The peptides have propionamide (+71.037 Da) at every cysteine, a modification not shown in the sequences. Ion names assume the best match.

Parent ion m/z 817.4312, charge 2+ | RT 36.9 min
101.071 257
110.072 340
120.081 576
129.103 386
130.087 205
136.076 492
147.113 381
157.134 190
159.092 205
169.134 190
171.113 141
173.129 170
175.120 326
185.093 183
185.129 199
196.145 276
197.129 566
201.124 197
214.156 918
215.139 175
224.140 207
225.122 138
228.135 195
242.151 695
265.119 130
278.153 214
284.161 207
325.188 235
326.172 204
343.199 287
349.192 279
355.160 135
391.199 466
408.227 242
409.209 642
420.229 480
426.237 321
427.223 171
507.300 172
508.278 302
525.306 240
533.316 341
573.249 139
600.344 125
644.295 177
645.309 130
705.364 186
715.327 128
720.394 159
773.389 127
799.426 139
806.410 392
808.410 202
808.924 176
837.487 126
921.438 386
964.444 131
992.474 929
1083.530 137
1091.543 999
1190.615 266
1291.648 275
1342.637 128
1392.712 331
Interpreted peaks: y1 = 147.113 | y2 = 278.153 | y3 = 349.192 | y4 = 420.229 | y5 = 533.316 | y7 = 705.364 | y8 = 806.410 | y9 = 921.438 | y10 = 992.474 | y11 = 1091.543 | y12 = 1190.615 | y14 = 1392.712 | b2 = 242.151 | b3 = 343.199 | y1-H2O = 129.103 | y1-NH3 = 130.087 | b2-H2O = 224.140 | b2-NH3 = 225.122 | b3-H2O = 325.188 | b3-NH3 = 326.172 | b4-H2O = 426.237 | b4-NH3 = 427.223 | b5-H2O = 525.306 | b11-H2O = 1083.530 | a1 = 101.071 | a2 = 214.156 | internal IA-CO = 157.134 | internal VA = 171.113 | internal TV-CO = 173.129 | internal IA = 185.129 | internal LT-H2O = 197.129 | internal TV = 201.124 | internal LT = 215.139
Candidate sequences:
#1 QLTTVVADTGDIAAMK, probability 65%
#2 QITTVVADTGDIAAMK, probability 30%
Mass alone cannot separate the I and L versions.

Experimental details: Proteins were subjected to digestion with trypsin. These spectra were measured on Q Exactive.